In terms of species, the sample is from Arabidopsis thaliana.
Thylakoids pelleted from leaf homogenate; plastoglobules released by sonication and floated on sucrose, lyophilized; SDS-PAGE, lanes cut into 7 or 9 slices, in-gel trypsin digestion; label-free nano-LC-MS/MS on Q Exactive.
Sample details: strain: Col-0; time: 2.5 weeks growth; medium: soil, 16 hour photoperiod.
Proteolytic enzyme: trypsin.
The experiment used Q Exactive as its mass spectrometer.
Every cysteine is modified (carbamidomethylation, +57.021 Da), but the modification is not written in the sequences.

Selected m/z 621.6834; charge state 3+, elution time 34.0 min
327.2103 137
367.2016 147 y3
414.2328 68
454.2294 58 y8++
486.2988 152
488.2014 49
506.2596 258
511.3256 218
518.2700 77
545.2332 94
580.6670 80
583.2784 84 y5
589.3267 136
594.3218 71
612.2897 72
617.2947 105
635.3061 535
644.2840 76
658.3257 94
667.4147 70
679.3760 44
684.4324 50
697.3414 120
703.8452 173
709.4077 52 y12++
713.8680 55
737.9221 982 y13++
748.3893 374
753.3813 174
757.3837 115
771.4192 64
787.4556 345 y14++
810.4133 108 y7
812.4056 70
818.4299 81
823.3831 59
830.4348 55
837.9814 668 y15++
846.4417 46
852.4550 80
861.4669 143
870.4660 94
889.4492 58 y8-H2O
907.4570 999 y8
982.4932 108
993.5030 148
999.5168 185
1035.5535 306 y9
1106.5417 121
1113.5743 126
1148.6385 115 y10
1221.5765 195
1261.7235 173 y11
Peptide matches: {"STTVGK(fo)LLKPLNSEYGK": 0.90}
Backbone bonds with an ion: 11 of 16; Neutral mass: 1862.028 Da